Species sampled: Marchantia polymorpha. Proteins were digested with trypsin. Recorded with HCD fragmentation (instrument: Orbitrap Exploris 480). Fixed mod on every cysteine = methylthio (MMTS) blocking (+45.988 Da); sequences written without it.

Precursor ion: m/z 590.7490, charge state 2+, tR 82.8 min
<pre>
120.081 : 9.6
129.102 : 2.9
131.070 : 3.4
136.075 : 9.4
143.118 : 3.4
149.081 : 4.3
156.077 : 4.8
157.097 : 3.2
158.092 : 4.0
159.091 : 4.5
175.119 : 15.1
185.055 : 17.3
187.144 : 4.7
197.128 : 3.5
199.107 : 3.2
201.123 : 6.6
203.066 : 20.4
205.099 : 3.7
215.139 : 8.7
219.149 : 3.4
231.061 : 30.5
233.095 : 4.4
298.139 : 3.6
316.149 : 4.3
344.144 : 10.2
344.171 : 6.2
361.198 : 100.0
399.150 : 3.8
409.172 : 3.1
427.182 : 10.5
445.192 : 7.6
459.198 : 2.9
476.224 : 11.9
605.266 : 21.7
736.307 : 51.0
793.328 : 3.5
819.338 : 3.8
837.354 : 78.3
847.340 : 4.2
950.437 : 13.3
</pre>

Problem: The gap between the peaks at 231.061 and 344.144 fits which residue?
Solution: The distance between the peaks is 113.083, which fits the residue mass of leucine or isoleucine (L/I), 113.084.

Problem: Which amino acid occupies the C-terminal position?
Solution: R = arginine.

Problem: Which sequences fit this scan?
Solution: DDLTMEDWR, 0.99

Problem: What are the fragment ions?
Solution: 175.119 = y1 +R | 361.198 = y2 +W | 476.224 = y3 +D | 605.266 = y4 +E | 736.307 = y5 +M | 837.354 = y6 +T | 950.437 = y7 +L | 231.061 = b2 +DD | 344.144 = b3 +L | 445.192 = b4 +T | 158.092 = y1-NH3 | 344.171 = y2-NH3 | 459.198 = y3-NH3 | 819.338 = y6-H2O | 427.182 = b4-H2O | 203.066 = a2 | 316.149 = a3 | 187.144 = internal-LT-CO | 197.128 = internal-LT-H2O | 205.099 = internal-TM-CO | 215.139 = internal-LT | 233.095 = internal-TM | 159.091 = imm W